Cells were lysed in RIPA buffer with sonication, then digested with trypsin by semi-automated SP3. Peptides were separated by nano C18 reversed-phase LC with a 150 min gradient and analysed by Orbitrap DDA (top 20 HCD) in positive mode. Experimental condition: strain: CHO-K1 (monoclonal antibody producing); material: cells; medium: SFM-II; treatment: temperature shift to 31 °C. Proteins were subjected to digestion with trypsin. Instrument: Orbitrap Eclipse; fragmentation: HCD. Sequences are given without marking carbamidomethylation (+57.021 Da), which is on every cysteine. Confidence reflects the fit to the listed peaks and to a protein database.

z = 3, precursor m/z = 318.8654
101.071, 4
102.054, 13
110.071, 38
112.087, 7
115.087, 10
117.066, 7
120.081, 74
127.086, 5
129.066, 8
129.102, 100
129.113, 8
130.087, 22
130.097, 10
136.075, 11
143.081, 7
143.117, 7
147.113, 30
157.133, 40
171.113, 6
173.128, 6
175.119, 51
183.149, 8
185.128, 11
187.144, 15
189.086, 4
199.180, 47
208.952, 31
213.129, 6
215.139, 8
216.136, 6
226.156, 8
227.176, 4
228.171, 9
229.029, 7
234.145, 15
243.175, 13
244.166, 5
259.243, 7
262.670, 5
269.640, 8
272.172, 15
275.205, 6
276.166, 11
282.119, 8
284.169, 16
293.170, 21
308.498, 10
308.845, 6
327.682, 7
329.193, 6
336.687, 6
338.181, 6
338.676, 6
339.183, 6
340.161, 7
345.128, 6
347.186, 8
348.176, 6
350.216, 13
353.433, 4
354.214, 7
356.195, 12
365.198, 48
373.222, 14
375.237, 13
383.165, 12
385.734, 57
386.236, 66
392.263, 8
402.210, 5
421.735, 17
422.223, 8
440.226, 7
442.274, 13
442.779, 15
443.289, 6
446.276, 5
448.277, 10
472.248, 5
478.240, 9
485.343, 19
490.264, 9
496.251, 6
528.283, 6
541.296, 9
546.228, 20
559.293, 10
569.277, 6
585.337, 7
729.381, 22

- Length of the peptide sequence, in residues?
  It has 9 residues.

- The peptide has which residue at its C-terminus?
  Arginine, i.e. R.

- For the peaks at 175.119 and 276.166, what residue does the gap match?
  The gap equals 101.047 and corresponds to threonine (T), which has a residue mass of 101.048.

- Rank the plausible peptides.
  - ALAAVRPTR (prob. 0.98)

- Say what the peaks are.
  imm(R-NH3) = 112.087 | imm(R) = 129.113 | a2 = 157.133 | y1 = 175.119 | b2 = 185.128 | a3 = 228.171 | y2 = 276.166 | y6++ = 350.216 | y3-NH3 = 356.195 | y3 = 373.222 | y7++ = 385.734 | y8++ = 442.274